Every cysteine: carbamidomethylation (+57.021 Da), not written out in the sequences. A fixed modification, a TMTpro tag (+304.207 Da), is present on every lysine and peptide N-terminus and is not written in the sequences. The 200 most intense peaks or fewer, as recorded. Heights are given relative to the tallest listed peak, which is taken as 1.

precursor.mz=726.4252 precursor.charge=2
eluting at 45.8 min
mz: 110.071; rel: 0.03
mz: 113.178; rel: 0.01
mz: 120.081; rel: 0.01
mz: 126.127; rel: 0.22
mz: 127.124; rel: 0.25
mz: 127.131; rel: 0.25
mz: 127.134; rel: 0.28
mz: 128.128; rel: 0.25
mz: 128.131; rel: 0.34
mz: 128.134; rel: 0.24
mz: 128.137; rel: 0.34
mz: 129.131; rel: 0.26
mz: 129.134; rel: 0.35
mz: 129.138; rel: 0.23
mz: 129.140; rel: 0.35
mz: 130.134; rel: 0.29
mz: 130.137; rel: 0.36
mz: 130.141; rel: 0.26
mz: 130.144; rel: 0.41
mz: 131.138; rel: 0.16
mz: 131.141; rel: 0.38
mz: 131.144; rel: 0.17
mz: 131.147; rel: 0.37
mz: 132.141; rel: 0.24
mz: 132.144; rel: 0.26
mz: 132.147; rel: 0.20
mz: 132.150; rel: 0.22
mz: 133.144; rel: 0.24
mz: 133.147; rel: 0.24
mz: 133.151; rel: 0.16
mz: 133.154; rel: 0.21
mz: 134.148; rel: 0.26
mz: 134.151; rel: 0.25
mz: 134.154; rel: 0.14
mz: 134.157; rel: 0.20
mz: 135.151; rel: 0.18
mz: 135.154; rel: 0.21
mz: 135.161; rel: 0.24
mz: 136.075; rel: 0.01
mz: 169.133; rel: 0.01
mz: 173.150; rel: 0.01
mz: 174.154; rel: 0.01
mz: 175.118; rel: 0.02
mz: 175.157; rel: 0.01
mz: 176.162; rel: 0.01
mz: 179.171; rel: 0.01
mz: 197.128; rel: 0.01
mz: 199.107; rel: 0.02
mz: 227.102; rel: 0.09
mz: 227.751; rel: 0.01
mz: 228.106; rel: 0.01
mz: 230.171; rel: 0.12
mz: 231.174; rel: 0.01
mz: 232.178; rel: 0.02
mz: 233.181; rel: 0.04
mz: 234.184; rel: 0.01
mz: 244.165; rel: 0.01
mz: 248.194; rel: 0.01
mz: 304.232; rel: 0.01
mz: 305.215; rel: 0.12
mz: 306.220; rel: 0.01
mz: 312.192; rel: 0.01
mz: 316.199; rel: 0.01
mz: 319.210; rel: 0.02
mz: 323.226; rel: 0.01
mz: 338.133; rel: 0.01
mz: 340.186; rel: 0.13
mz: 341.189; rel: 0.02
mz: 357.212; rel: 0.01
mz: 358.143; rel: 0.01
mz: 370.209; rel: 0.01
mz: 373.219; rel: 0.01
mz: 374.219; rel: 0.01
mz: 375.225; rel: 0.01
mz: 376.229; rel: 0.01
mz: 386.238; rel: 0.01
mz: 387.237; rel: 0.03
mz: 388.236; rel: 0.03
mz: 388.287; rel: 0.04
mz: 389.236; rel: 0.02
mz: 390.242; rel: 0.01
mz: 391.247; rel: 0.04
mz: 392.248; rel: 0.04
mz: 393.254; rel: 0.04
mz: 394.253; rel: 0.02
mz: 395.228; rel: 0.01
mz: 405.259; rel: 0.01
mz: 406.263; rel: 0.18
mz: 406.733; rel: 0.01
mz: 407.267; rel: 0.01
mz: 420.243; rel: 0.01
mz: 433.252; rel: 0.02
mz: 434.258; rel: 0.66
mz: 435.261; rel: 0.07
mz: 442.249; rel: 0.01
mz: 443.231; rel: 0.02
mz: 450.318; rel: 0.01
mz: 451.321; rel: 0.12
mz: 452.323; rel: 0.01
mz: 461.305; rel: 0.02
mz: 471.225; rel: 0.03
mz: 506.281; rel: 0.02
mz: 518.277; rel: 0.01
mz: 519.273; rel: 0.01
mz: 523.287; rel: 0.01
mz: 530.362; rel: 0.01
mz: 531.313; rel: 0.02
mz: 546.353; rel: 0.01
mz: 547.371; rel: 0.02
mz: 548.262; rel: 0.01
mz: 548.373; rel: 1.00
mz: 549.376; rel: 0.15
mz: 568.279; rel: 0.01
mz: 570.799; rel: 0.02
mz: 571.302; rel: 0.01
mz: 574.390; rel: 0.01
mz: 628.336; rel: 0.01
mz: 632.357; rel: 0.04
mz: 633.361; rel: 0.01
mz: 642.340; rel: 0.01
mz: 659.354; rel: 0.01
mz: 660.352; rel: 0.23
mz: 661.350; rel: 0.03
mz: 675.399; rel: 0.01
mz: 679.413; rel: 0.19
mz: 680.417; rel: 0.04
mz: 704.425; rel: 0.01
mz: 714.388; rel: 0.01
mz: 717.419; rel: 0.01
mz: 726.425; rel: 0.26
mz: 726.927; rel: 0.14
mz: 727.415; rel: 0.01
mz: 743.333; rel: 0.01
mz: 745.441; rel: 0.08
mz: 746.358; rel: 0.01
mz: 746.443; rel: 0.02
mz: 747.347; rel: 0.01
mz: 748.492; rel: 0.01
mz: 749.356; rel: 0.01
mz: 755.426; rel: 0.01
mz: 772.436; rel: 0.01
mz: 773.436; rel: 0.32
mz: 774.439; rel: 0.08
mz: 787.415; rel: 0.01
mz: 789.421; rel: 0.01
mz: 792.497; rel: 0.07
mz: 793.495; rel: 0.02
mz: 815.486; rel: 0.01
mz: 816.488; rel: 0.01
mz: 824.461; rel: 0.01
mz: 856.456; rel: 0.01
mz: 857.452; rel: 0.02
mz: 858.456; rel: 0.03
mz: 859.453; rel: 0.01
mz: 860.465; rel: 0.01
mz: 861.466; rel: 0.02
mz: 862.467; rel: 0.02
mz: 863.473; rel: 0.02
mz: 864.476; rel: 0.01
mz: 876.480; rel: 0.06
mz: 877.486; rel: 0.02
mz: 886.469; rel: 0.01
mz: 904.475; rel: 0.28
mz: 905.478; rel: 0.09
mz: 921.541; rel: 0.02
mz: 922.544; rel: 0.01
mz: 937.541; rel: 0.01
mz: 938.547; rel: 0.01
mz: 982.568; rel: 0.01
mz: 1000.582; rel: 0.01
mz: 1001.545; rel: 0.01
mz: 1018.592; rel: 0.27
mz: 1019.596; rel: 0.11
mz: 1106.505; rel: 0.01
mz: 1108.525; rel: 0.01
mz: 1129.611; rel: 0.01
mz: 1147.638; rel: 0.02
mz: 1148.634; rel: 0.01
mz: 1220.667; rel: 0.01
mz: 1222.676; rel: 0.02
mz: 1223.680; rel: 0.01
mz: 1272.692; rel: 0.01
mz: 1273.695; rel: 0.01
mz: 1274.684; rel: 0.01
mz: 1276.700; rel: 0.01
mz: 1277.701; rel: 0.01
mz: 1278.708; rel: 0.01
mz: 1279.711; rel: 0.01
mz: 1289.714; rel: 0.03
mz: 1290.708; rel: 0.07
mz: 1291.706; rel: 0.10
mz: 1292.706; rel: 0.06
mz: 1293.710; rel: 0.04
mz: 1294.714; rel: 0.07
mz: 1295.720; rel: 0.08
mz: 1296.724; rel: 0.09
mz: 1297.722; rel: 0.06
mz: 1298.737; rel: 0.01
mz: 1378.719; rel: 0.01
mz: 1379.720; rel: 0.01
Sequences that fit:
1. EPELMPK (99%)
Modifications: only the fixed ones
Calculated monoisotopic mass: 1450.8351 Da
Share of listed intensity explained: 87%
Cleavages seen: 6 of 6
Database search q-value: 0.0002
Measured neutral mass: 1450.836 Da
What each peak is:
451.321 → y1
548.373 → y2
679.413 → y3
792.497 → y4
921.541 → y5
1018.592 → y6
434.258 → b1
531.313 → b2
660.352 → b3
773.436 → b4
904.475 → b5
530.362 → y2-H2O
388.236 → y4-NH3++
1000.582 → y6-H2O
642.340 → b3-H2O
755.426 → b4-H2O
886.469 → b5-H2O
406.263 → a1
632.357 → a3
745.441 → a4
876.480 → a5
717.419 → p-H2O++
726.425 → p++
199.107 → internal PE-CO
227.102 → internal PE
340.186 → internal PEL
471.225 → internal PELM
568.279 → internal PELMP
305.215 → intact tag
126.127 → reporter
127.124 → reporter
127.131 → reporter
127.134 → reporter
128.128 → reporter
128.131 → reporter
128.134 → reporter
128.137 → reporter
129.131 → reporter
129.134 → reporter
129.138 → reporter
129.140 → reporter
130.134 → reporter
130.137 → reporter
130.141 → reporter
130.144 → reporter
131.138 → reporter
131.141 → reporter
131.144 → reporter
131.147 → reporter
132.141 → reporter
132.144 → reporter
132.147 → reporter
132.150 → reporter
133.144 → reporter
133.147 → reporter
133.151 → reporter
133.154 → reporter
134.148 → reporter
134.151 → reporter
134.154 → reporter
134.157 → reporter
135.151 → reporter
135.154 → reporter
135.161 → reporter
228.106 → internal PE M+1
306.220 → intact tag M+1
341.189 → internal PEL M+1
407.267 → a1 M+1
435.261 → b1 M+1
452.323 → y1 M+1
549.376 → y2 M+1
633.361 → a3 M+1
661.350 → b3 M+1
680.417 → y3 M+1
726.927 → p++ M+1
746.443 → a4 M+1
774.439 → b4 M+1
793.495 → y4 M+1
877.486 → a5 M+1
905.478 → b5 M+1
922.544 → y5 M+1
1019.596 → y6 M+1

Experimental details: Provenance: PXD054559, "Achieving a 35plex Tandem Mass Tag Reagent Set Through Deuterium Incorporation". Organism: Homo sapiens. Experimental condition: material: cells. Enzyme: trypsin. Fragmentation technique: HCD.